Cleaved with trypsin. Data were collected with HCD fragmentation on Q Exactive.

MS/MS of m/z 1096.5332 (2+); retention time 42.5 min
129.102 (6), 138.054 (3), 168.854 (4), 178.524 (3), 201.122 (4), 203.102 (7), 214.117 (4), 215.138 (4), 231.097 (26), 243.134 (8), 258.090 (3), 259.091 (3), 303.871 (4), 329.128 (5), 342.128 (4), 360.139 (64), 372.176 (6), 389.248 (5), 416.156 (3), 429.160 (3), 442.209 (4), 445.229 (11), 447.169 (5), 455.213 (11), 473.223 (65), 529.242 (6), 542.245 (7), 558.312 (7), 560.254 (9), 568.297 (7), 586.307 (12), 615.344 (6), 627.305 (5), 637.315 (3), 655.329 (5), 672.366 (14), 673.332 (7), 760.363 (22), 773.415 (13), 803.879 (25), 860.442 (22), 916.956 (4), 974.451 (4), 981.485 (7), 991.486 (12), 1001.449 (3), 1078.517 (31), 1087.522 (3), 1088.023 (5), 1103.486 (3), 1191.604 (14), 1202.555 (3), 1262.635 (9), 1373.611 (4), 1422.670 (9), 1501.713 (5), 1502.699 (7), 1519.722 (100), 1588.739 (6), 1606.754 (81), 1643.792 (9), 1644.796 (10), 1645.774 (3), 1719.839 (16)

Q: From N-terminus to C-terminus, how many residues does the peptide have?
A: 20 amino acid residues.

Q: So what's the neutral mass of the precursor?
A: That works out to 2191.052 Da: (m/z − 1.00728) × 2.

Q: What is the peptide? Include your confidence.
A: TEELISPC[Carbamidomethyl]ALSMSTGPENKK - 0.99

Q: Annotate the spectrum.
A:
ion	m/z
y1-H2O	129.102
IS internal	201.122
a2	203.102
EL-CO internal	215.138
b2	231.097
EL internal	243.134
PC[Carbamidomethyl] internal	258.090
EE internal	259.091
PC[Carbamidomethyl]A internal	329.128
b3-H2O	342.128
b3	360.139
EEL internal	372.176
y3	389.248
SPC[Carbamidomethyl]A internal	416.156
PC[Carbamidomethyl]AL internal	442.209
a4	445.229
b4-H2O	455.213
b4	473.223
PC[Carbamidomethyl]ALS internal	529.242
a5	558.312
b5-H2O	568.297
b5	586.307
y5	615.344
b6-H2O	655.329
y6	672.366
b6	673.332
y14++	760.363
y7	773.415
y15++	803.879
y8	860.442
y17++	916.956
y9-NH3	974.451
y18++	981.485
y9	991.486
y10	1078.517
prec-H2O++	1087.522
prec-NH3++	1088.023
y11	1191.604
y12	1262.635
y13	1422.670
y14-H2O	1501.713
y14	1519.722
y15-H2O	1588.739
y15	1606.754
y16	1719.839

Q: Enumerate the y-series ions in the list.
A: y3, y5, y6, y7, y8, y9, y10, y11, y12, y13, y14, y15, y16, y17 and y18.